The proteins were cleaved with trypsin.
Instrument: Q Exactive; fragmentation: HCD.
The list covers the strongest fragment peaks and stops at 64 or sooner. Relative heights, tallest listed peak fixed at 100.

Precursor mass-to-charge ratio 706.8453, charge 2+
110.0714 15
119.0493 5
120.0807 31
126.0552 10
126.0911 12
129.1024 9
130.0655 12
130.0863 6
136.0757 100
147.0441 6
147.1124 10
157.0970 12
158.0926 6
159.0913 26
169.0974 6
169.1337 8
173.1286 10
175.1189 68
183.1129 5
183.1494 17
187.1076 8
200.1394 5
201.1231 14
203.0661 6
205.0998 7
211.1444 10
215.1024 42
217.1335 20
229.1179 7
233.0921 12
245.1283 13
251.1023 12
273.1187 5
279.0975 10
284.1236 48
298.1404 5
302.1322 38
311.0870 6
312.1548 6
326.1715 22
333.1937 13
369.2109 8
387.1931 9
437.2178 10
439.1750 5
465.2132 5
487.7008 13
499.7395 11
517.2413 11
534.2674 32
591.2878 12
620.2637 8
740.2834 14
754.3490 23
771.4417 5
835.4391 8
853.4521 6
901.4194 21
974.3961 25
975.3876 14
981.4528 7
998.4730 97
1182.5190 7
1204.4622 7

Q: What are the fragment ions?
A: y1 +R 175.12; y3 +FD 437.22; y4 +P 534.27; y6 +GY 754.35; y7 +F 901.42; y8 +P 998.47; y8^2 499.74; b2 +VD 215.10; b3 +S 302.13; y1-NH3 158.09; y2-NH3 273.12; y4-NH3 517.24; y8-NH3 981.45; y10-NH3^2 591.29; b3-H2O 284.12; a2 187.11; int SL-CO 173.13; int SL-H2O 183.11; int LP-CO 183.15; int SL 201.12; int DS 203.07; int LP 211.14; int PF-CO 217.13; int PF 245.13; int PFGY 465.21; immonium F 120.08; immonium Y 136.08

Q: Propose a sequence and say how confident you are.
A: VDSLPFGYPFDR
Probability correct: 99%

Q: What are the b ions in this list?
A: b2 and b3.

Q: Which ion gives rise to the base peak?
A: The ion immonium Y accounts for m/z 136.0757: the immonium ion of tyrosine.

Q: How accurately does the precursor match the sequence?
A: The calculated value is m/z 706.8459, and the resulting error is -0.8 ppm.

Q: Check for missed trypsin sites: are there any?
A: There are none.